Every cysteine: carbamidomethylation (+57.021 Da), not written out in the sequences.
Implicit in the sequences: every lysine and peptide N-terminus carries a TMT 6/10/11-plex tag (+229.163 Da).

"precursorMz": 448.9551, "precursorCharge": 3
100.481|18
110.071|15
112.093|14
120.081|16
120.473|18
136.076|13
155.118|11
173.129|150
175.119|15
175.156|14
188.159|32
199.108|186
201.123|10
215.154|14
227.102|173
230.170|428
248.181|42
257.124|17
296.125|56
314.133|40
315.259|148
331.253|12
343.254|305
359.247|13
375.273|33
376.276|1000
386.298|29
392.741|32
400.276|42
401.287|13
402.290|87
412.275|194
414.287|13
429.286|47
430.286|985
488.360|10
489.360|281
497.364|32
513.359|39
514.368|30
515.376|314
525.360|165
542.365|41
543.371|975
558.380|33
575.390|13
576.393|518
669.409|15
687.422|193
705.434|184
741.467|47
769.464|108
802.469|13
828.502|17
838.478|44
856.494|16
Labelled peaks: 376.276 y1 +K; 489.360 y2 +L; 576.393 y3 +S; 705.434 y4 +E; 343.254 b1 +I; 430.286 b2 +S; 543.371 b3 +L; 769.464 b5 +PE; 856.494 b6 +S; 359.247 y1-NH3; 558.380 y3-H2O; 687.422 y4-H2O; 392.741 y5-H2O²⁺; 412.275 b2-H2O; 525.360 b3-H2O; 315.259 a1; 402.290 a2; 515.376 a3; 741.467 a5; 828.502 a6; 173.129 SL-CO internal; 199.108 PE-CO internal; 201.123 SL internal; 227.102 PE internal; 296.125 PES-H2O internal; 314.133 PES internal; 230.170 tag ion
Call: ISLPESLK
Conf.: 95%
PTMs: only the fixed ones; Mass error: +0.4 ppm; Explained intensity: 91%; Backbone bonds with an ion: 7 of 7; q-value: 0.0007; Observed mass: 1343.843 Da

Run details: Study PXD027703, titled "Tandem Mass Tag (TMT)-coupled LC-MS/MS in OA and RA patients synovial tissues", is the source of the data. The sample was obtained from Homo sapiens. Sample details: run type: fraction series; material: synovial tissue; mixed groups: rheumatoid arthritis pools and osteoarthritis pools; extract: high pH reversed-phase peptide fraction. Cleaved with trypsin. The fragmentation method was HCD, and the measurements were made on Q Exactive.